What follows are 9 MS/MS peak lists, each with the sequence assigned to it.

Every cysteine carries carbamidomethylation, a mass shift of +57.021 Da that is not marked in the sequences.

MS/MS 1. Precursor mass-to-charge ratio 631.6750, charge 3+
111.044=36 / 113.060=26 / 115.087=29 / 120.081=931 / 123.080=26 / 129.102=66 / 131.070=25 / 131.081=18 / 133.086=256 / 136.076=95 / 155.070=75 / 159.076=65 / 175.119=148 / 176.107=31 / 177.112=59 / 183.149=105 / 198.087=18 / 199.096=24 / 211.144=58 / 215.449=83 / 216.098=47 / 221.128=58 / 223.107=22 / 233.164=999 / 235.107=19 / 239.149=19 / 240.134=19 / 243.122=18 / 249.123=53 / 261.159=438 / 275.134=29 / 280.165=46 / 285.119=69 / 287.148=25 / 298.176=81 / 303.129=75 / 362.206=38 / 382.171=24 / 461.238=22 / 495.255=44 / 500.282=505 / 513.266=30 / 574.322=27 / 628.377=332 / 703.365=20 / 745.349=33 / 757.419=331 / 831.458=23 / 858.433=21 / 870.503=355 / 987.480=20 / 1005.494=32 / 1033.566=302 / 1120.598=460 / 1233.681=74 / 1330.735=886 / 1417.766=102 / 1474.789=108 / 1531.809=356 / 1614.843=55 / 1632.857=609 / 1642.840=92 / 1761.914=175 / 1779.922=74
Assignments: 120.08 -> Imm-F; 131.08 -> internal TG-CO; 136.08 -> Imm-Y; 159.08 -> internal TG; 175.12 -> y1; 183.15 -> internal PL-CO; 198.09 -> internal TGG-H2O; 211.14 -> internal PL; 216.10 -> internal TGG; 221.13 -> internal FT-CO; 233.16 -> a2; 249.12 -> internal FT; 261.16 -> b2; 280.17 -> internal SPL-H2O; 298.18 -> internal SPL; 303.13 -> internal TGGS; 362.21 -> b3; 461.24 -> internal PLSY; 500.28 -> y4; 574.32 -> internal PLSYL; 628.38 -> y5; 703.37 -> internal PLSYLE; 757.42 -> y6; 870.50 -> y7; 1005.49 -> b10-H2O; 1033.57 -> y8; 1120.60 -> y9; 1233.68 -> y10; 1330.74 -> y11; 1417.77 -> y12; 1474.79 -> y13; 1531.81 -> y14; 1614.84 -> y15-H2O; 1632.86 -> y15; 1761.91 -> y16-H2O; 1779.92 -> y16
Candidates:
  IFTGGSPLSYLEKPVER (0.99)

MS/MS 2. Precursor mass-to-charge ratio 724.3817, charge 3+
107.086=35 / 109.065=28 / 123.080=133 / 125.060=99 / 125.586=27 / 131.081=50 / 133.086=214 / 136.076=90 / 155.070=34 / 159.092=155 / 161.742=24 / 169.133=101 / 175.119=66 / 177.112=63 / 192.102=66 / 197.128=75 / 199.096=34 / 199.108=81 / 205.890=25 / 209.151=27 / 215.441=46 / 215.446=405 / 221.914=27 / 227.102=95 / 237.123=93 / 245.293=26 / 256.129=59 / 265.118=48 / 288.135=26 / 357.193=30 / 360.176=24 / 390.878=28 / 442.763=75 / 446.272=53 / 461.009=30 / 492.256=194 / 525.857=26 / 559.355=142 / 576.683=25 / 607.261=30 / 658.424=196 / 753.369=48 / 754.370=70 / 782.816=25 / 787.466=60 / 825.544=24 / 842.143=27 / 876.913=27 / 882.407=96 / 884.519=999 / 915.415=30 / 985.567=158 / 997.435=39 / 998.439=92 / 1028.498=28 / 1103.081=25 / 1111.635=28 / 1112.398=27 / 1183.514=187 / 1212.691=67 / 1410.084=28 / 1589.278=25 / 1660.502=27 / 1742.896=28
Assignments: 131.08 -> a2; 175.12 -> y1; 256.13 -> b3; 442.76 -> y8++; 446.27 -> y4; 559.36 -> y5; 658.42 -> y6; 787.47 -> y7; 884.52 -> y8; 985.57 -> y9; 1212.69 -> y12
Candidates:
  SAPVSSAGGSSAGGLTPEVIATVR (0.90)

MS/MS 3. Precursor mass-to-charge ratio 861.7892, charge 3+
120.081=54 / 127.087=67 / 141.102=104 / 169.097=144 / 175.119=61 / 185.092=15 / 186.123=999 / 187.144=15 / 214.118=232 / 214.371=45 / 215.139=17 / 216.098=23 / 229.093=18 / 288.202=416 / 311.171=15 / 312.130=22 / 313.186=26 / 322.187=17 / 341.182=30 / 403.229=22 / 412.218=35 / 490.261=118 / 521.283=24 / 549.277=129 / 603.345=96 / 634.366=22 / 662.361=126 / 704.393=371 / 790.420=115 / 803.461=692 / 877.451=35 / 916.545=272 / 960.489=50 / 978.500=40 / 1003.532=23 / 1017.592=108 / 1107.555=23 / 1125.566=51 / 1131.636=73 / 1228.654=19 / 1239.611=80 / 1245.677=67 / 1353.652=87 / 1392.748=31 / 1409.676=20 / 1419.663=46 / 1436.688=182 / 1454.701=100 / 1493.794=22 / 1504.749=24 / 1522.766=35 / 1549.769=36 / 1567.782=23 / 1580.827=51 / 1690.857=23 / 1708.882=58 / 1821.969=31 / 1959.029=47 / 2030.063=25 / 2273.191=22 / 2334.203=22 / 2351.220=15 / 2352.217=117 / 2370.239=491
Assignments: 120.08 -> Imm-F; 175.12 -> y1; 185.09 -> internal PS; 186.12 -> a2; 187.14 -> internal TI-CO; 214.12 -> b2; 215.14 -> internal TI; 216.10 -> internal QS; 229.09 -> internal NN; 288.20 -> y2; 311.17 -> b3; 322.19 -> internal AHI; 341.18 -> internal VPSG; 403.23 -> y3; 412.22 -> internal PSGVA; 490.26 -> y4; 549.28 -> internal PSGVAH; 603.35 -> y5; 704.39 -> y6; 803.46 -> y7; 916.55 -> y8; 1003.53 -> b10; 1017.59 -> y9; 1131.64 -> y10; 1228.65 -> y11-NH3; 1245.68 -> y11; 1392.75 -> y12; 1493.79 -> y13; 1580.83 -> y14; 1708.88 -> y15; 1821.97 -> y16; 1959.03 -> y17; 2030.06 -> y18; 2273.19 -> y21; 2352.22 -> y22-H2O; 2370.24 -> y22
Candidates:
  NVPSGVAHIQSTFNNTIVTISDIR (0.99)

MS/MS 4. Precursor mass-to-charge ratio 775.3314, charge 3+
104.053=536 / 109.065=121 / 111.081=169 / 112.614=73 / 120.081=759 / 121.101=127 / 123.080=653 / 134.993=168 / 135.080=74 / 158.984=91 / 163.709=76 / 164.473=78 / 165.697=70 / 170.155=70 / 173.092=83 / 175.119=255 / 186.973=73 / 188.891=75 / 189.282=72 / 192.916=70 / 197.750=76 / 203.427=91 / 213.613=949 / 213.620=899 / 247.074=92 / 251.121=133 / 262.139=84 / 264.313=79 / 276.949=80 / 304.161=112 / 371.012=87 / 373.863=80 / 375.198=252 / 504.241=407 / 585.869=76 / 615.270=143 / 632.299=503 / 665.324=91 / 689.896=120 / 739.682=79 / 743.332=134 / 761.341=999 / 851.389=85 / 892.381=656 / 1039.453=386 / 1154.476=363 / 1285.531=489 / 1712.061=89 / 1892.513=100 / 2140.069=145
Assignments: 104.05 -> Imm-M; 120.08 -> Imm-F; 175.12 -> y1; 247.07 -> internal MD; 304.16 -> y2; 375.20 -> y3; 504.24 -> y4; 615.27 -> y5-NH3; 632.30 -> y5; 665.32 -> b6; 743.33 -> y6-H2O; 761.34 -> y6; 851.39 -> b8; 892.38 -> y7; 1154.48 -> y9; 1285.53 -> b12
Candidates:
  LGEVHEGESTMDFMEQEAER (0.99)

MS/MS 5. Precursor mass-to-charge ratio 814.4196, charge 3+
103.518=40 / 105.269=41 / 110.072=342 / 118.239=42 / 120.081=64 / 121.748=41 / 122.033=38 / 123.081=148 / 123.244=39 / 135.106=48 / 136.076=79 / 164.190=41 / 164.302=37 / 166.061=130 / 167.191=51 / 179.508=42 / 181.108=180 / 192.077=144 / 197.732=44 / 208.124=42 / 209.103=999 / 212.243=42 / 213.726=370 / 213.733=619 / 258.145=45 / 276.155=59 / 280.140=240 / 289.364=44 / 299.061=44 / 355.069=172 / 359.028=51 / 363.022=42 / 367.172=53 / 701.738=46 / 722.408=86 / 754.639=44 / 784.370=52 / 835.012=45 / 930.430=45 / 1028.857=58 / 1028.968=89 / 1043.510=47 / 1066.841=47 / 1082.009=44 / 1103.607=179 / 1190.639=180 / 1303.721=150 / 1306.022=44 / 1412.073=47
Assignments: 110.07 -> Imm-H; 120.08 -> Imm-F; 136.08 -> Imm-Y; 181.11 -> a2; 209.10 -> b2; 258.15 -> y2-H2O; 276.16 -> y2; 280.14 -> b3; 367.17 -> b4; 722.41 -> y6; 1103.61 -> y10; 1190.64 -> y11; 1303.72 -> y12
Candidates:
  AHASTEGVTHFLSPNVAGYLIEK (0.90)

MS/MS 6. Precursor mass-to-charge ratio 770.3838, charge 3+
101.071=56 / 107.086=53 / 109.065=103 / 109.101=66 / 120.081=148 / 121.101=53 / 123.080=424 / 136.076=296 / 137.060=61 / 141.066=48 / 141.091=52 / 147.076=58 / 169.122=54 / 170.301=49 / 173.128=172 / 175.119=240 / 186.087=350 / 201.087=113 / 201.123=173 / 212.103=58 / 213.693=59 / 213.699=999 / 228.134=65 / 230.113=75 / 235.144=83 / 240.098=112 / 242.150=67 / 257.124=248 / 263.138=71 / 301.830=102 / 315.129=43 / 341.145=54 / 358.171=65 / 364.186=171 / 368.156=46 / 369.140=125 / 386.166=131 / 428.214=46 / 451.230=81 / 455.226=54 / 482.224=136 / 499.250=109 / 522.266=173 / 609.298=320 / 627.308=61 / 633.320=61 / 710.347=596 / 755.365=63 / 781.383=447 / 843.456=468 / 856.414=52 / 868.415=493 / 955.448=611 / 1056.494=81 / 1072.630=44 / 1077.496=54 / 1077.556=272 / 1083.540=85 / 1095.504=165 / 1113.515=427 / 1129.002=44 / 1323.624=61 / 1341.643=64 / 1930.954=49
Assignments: 101.07 -> Imm-Q; 120.08 -> Imm-F; 175.12 -> y1; 186.09 -> b2; 201.09 -> internal AE; 212.10 -> internal QT-H2O; 228.13 -> internal LGG; 230.11 -> internal QT; 240.10 -> b3-NH3; 242.15 -> internal LQ; 257.12 -> b3; 315.13 -> internal NAE; 358.17 -> a4; 368.16 -> b4-H2O; 369.14 -> b4-NH3; 386.17 -> b4; 428.21 -> internal NAEL; 451.23 -> y3; 482.22 -> b5-NH3; 499.25 -> b5; 522.27 -> y4; 609.30 -> y5; 627.31 -> b6; 710.35 -> y6; 755.37 -> b7; 781.38 -> y7; 856.41 -> b8; 868.42 -> y8; 955.45 -> y9; 1056.49 -> y10; 1083.54 -> b11; 1095.50 -> y11-H2O; 1113.52 -> y11; 1323.62 -> y14-NH3
Candidates:
  ANAELQQTLGGLGTSSATSAFER (0.99)

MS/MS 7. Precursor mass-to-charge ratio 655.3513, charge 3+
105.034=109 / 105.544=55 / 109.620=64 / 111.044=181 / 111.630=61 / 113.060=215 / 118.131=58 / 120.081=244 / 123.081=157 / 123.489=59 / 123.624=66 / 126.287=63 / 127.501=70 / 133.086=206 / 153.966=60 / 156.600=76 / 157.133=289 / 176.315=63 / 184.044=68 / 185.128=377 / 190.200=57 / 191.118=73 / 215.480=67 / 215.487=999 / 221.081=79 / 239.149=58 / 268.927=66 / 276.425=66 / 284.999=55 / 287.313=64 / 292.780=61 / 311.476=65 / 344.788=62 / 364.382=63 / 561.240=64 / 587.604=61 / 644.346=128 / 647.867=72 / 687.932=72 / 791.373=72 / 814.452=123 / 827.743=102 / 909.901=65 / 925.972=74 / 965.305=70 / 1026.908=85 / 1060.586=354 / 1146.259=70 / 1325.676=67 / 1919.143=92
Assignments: 120.08 -> Imm-F; 157.13 -> a2; 185.13 -> b2; 644.35 -> y5; 791.37 -> b8; 814.45 -> y7; 925.97 -> y17++; 1060.59 -> y9
Candidates:
  IAEGPDAHIFVGIQVQNR (0.90)

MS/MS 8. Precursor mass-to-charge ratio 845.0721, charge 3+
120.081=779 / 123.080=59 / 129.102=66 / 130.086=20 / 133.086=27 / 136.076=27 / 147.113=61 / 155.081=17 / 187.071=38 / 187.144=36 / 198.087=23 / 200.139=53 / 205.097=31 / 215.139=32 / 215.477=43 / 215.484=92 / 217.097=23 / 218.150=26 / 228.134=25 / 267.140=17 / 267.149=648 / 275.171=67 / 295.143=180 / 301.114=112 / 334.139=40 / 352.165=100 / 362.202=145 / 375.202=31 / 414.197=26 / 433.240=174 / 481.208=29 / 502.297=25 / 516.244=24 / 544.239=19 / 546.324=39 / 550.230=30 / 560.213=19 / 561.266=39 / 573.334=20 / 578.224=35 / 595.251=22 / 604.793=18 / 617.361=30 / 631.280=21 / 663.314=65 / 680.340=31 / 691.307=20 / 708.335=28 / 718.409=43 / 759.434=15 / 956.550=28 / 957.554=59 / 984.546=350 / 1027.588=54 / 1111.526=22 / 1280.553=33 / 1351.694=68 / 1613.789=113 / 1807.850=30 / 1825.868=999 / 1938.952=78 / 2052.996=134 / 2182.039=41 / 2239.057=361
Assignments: 120.08 -> Imm-F; 129.10 -> y1-H2O; 130.09 -> y1-NH3; 136.08 -> Imm-Y; 147.11 -> y1; 187.07 -> internal GE; 200.14 -> y2-H2O; 205.10 -> internal FG; 218.15 -> y2; 228.13 -> internal NL; 267.15 -> a2; 275.17 -> y3; 295.14 -> b2; 301.11 -> internal GEN; 334.14 -> internal FGE; 352.17 -> b3; 362.20 -> y4; 414.20 -> internal GENL; 433.24 -> y5; 481.21 -> b4; 546.32 -> y6; 578.22 -> b5-NH3; 595.25 -> b5; 617.36 -> y7; 631.28 -> internal PDFDR; 680.34 -> a6; 691.31 -> b6-NH3; 708.34 -> b6; 718.41 -> y8; 1111.53 -> y21-NH3++; 1351.69 -> y13; 1613.79 -> y15; 1807.85 -> y17-H2O; 1825.87 -> y17; 1938.95 -> y18; 2053.00 -> y19; 2182.04 -> y20; 2239.06 -> y21
Candidates:
  FFGENLPDFDRYGQETAIASGAK (0.99)

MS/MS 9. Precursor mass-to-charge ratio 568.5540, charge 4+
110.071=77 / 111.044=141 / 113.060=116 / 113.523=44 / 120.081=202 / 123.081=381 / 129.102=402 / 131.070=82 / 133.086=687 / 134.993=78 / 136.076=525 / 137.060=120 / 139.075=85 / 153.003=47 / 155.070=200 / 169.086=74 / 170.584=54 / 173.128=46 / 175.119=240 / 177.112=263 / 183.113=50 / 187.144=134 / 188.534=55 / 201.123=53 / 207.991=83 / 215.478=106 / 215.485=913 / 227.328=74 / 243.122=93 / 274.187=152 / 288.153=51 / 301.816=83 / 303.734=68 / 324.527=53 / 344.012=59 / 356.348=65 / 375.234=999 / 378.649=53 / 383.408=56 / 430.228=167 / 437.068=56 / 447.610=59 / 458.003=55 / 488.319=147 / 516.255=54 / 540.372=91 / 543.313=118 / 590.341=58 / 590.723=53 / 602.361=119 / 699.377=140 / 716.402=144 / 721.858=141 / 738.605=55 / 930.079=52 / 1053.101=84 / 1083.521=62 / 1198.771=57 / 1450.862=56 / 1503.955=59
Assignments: 110.07 -> Imm-H; 136.08 -> Imm-Y; 175.12 -> y1; 274.19 -> y2; 375.23 -> y3; 430.23 -> b4; 488.32 -> y4; 543.31 -> b5; 602.36 -> y5; 699.38 -> y6-NH3; 716.40 -> y6; 721.86 -> b13++
Candidates:
  KVSDLYGM[Oxidation]IHPNALNNLTVR (0.90)

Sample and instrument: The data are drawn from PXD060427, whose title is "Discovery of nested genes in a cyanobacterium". This sample is of Synechocystis sp. PCC 6803 origin. Proteins were subjected to digestion with trypsin. MS used: Q Exactive HF. Processing: isotope clusters collapsed and converted to charge 1; other peaks left as measured.